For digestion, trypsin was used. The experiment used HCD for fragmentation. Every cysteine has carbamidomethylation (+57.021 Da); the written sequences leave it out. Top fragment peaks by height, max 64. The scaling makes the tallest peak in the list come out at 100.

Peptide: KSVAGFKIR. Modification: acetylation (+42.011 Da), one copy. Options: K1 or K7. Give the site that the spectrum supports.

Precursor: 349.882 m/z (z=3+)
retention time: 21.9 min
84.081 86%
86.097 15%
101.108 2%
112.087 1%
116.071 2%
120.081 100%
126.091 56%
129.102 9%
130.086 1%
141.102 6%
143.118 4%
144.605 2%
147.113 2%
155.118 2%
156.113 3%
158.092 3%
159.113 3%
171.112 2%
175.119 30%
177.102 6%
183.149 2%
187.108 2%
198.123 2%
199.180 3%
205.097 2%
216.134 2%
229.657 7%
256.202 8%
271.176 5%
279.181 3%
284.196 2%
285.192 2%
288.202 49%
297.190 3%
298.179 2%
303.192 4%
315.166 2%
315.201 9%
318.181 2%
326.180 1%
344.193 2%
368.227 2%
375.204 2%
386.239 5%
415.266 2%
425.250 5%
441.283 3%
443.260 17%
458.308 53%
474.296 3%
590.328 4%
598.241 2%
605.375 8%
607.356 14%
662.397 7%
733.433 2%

Modification site K7, peptide KSVAGFK[+42.0106]IR. With the modification on K7 there is a fit to b3 at 315.201, b5 at 443.260 and y3 at 458.308; with it on K1 there is not.

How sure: probable
Peak identities: 84.081: immonium K-NH3, 86.097: immonium L/I, 101.108: a1, 112.087: immonium R-NH3, 120.081: immonium F, 126.091: immonium K(ac)-NH3, 143.118: immonium K(ac), 144.605: y2 2+, 158.092: y1-NH3, 159.113: internal SV-CO, 171.112: internal VA, 175.119: y1, 177.102: internal GF-CO, 187.108: internal SV, 198.123: b2-H2O, 205.097: internal GF, 216.134: b2, 229.657: y3 2+, 256.202: internal K[+42.0106]I-CO, 271.176: y2-NH3, 284.196: internal K[+42.0106]I, 288.202: y2, 297.190: b3-H2O, 298.179: b3-NH3, 303.192: y4 2+, 315.166: internal SVAG, 315.201: b3, 318.181: internal FK[+42.0106], 368.227: b4-H2O, 375.204: internal GFK[+42.0106], 386.239: b4, 415.266: a5, 425.250: b5-H2O, 441.283: y3-NH3, 443.260: b5, 458.308: y3, 590.328: b6, 605.375: y4, 662.397: y5, 733.433: y6